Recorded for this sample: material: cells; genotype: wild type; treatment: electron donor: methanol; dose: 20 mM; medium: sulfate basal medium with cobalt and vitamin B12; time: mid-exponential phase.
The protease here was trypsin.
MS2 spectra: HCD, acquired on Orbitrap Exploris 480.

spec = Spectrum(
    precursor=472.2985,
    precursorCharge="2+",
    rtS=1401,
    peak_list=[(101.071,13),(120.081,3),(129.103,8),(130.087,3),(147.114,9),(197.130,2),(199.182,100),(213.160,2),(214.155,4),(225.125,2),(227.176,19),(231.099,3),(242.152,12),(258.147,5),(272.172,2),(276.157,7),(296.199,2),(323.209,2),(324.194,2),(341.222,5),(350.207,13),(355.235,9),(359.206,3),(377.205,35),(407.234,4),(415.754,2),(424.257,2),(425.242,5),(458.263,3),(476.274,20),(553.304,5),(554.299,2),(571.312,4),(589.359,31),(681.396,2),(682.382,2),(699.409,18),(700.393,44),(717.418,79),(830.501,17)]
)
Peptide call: LIQLVTEK
Confidence in the match: 99%
Modifications: none
Molecular formula: C43H78N10O13
Monoisotopic mass: 942.5750 Da
Precursor error: +7.9 ppm
Cleavages seen: 7 of 7
From protein: Glutamine--tRNA ligase (glnS, A0A4P6I5M8)
Neutral mass: 942.582 Da
Order not shown by the fragments: none
Marked peaks: Q immonium 101.071 | y1-18 129.103 | y1-17 130.087 | y1 147.114 | a2 199.182 | internal LV 213.160 | internal IQ-28 214.155 | b2 227.176 | internal TE 231.099 | internal IQ 242.152 | y2-18 258.147 | y2 276.157 | internal QLV 341.222 | y6-18^2 350.207 | b3 355.235 | y3 377.205 | y7^2 415.754 | y4-18 458.263 | y4 476.274 | y5 589.359 | y6-18 699.409 | y6-17 700.393 | y6 717.418 | y7 830.501